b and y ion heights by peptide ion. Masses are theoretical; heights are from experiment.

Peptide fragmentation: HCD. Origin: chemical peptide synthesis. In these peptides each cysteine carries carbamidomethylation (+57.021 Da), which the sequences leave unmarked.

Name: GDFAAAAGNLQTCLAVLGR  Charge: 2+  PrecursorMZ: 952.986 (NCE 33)
m/z:175.119 i:8.0 id:y1
m/z:232.140 i:33.0 id:y2
m/z:320.124 i:30.0 id:b3
m/z:345.224 i:48.0 id:y3
m/z:391.161 i:23.0 id:b4
m/z:444.293 i:23.0 id:y4
m/z:462.198 i:27.0 id:b5
m/z:515.330 i:22.0 id:y5
m/z:533.235 i:29.0 id:b6
m/z:604.273 i:11.0 id:b7
m/z:628.414 i:11.0 id:y6
m/z:661.294 i:4.0 id:b8
m/z:775.337 i:2.0 id:b9
m/z:788.445 i:18.0 id:y7
m/z:888.421 i:7.0 id:b10
m/z:889.492 i:43.0 id:y8
m/z:1017.551 i:54.0 id:y9
m/z:1130.635 i:31.0 id:y10
m/z:1244.678 i:25.0 id:y11
m/z:1301.699 i:100.0 id:y12
m/z:1372.737 i:69.0 id:y13
m/z:1443.774 i:40.0 id:y14
m/z:1514.811 i:16.0 id:y15
m/z:1585.848 i:2.0 id:y16

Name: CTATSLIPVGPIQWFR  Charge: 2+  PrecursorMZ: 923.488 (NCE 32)
m/z:175.119 i:2.0 id:y1
m/z:262.086 i:6.0 id:b2
m/z:322.187 i:1.0 id:y2
m/z:333.123 i:6.0 id:b3
m/z:434.170 i:6.0 id:b4
m/z:508.267 i:2.0 id:y3
m/z:521.202 i:2.0 id:b5
m/z:550.306 i:1.0 id:y9(2+)
m/z:634.286 i:5.0 id:b6
m/z:636.325 i:1.0 id:y4
m/z:747.371 i:2.0 id:b7
m/z:846.462 i:3.0 id:y6
m/z:903.484 i:7.0 id:y7
m/z:1002.552 i:2.0 id:y8
m/z:1099.605 i:100.0 id:y9
m/z:1212.689 i:13.0 id:y10
m/z:1325.773 i:4.0 id:y11
m/z:1412.805 i:4.0 id:y12
m/z:1513.853 i:2.0 id:y13

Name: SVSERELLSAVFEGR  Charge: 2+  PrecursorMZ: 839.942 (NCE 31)
m/z:175.119 i:20.0 id:y1
m/z:232.140 i:100.0 id:y2
m/z:638.854 i:60.0 id:y11(2+)
m/z:765.389 i:40.0 id:y7
m/z:878.473 i:20.0 id:y8
m/z:1447.743 i:20.0 id:b13

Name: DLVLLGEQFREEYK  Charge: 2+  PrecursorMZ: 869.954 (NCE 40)
m/z:147.113 i:7.0 id:y1
m/z:229.118 i:100.0 id:b2
m/z:310.176 i:9.0 id:y2
m/z:328.187 i:54.0 id:b3
m/z:441.271 i:5.0 id:b4
m/z:568.261 i:3.0 id:y4
m/z:593.280 i:1.0 id:y9(2+)
m/z:649.822 i:2.0 id:y10(2+)
m/z:706.364 i:1.0 id:y11(2+)
m/z:724.362 i:4.0 id:y5
m/z:871.431 i:7.0 id:y6
m/z:999.489 i:9.0 id:y7
m/z:1128.532 i:5.0 id:y8
m/z:1185.553 i:40.0 id:y9
m/z:1298.638 i:25.0 id:y10
m/z:1411.722 i:14.0 id:y11
m/z:1429.732 i:2.0 id:b12
m/z:1510.790 i:2.0 id:y12

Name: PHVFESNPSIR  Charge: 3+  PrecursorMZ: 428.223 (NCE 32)
m/z:175.119 i:17.0 id:y1
m/z:235.119 i:74.0 id:b2
m/z:236.648 i:40.0 id:y4(2+)
m/z:241.132 i:1.0 id:b4(2+)
m/z:288.203 i:9.0 id:y2
m/z:305.653 i:3.0 id:b5(2+)
m/z:334.187 i:23.0 id:b3
m/z:375.235 i:38.0 id:y3
m/z:472.288 i:100.0 id:y4
m/z:481.256 i:12.0 id:b4
m/z:586.331 i:5.0 id:y5
m/z:610.298 i:8.0 id:b5
m/z:673.363 i:2.0 id:y6
m/z:697.330 i:4.0 id:b6
m/z:811.373 i:2.0 id:b7

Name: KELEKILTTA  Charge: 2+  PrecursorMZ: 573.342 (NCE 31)
m/z:191.103 i:100.0 id:y2
m/z:258.145 i:24.2 id:b2
m/z:292.150 i:33.9 id:y3
m/z:371.229 i:40.3 id:b3
m/z:405.234 i:3.2 id:y4
m/z:427.771 i:9.7 id:b7(2+)
m/z:478.295 i:16.1 id:b8(2+)
m/z:500.271 i:29.0 id:b4
m/z:518.318 i:6.5 id:y5
m/z:528.819 i:24.2 id:b9(2+)
m/z:628.366 i:27.4 id:b5
m/z:646.413 i:21.0 id:y6
m/z:741.451 i:48.4 id:b6
m/z:775.456 i:24.2 id:y7
m/z:854.535 i:59.7 id:b7
m/z:888.540 i:53.2 id:y8
m/z:955.582 i:50.0 id:b8
m/z:1017.583 i:50.0 id:y9